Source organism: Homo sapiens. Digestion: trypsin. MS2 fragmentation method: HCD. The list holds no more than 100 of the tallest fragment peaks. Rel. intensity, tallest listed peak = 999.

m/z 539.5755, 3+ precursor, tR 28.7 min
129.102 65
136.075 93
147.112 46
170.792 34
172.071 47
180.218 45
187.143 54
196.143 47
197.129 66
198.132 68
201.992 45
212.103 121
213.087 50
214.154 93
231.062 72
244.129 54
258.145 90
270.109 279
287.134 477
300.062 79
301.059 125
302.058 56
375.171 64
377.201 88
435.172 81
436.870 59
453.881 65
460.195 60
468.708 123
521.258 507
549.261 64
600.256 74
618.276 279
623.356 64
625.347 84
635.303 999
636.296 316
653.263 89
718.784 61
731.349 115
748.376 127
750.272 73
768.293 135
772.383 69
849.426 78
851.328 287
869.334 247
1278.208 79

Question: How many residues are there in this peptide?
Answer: Its length is 14 residues.

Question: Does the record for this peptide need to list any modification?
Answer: Yes, as follows: deamidation on N5.

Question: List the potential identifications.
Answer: KDMYN[+0.9840]DTLNGSTEK, very high, 99%

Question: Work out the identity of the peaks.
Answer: 129.10 -> y1-H2O; 136.08 -> immonium Y; 147.11 -> y1; 172.07 -> int NG; 231.06 -> int N[+0.9840]D; 244.13 -> b2; 258.15 -> y2-H2O; 375.17 -> b3; 377.20 -> y3; 435.17 -> b7(2+); 521.26 -> y5; 618.28 -> y6-NH3; 635.30 -> y6; 653.26 -> b5; 731.35 -> y7-NH3; 748.38 -> y7; 750.27 -> b6-H2O; 768.29 -> b6; 849.43 -> y8; 851.33 -> b7-H2O; 869.33 -> b7

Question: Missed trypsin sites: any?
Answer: Uncut after K1; total 1.